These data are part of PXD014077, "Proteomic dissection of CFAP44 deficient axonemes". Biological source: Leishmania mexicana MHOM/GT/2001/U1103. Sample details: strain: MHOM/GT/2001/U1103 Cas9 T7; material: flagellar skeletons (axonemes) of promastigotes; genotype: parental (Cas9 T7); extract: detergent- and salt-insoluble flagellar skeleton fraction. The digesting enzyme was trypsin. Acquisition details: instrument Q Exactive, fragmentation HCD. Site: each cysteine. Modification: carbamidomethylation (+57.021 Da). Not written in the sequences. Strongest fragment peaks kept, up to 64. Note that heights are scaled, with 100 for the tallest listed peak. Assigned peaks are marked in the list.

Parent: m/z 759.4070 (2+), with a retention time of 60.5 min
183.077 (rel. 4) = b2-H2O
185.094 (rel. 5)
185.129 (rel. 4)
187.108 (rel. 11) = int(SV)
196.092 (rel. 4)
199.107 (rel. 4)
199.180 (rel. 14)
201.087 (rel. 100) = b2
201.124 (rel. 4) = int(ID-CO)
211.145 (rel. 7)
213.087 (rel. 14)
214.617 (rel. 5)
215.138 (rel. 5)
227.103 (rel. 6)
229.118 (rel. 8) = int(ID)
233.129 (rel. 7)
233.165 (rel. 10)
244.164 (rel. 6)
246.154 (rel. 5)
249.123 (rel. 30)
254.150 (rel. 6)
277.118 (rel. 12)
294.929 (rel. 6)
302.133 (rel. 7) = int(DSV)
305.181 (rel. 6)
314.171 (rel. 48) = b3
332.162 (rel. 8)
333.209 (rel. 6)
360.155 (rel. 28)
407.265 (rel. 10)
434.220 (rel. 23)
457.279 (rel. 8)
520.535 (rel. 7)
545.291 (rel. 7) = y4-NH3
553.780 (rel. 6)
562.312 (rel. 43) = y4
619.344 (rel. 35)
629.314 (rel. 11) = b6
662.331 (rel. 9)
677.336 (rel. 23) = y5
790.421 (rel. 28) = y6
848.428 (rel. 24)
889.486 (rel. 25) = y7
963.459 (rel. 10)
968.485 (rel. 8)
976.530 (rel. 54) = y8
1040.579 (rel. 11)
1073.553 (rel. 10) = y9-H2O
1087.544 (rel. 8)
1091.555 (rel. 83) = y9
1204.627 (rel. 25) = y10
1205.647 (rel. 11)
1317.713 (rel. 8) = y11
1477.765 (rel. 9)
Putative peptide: AELIDSVLDVCRK [near certain, 99%]
Calculated monoisotopic mass: 1516.7919 Da | Precursor mass error: +5.0 ppm | Cleavages seen: 8 of 12 | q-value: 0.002 | Precursor neutral mass: 1516.799 Da | Peptide ends: one end was not made by the enzyme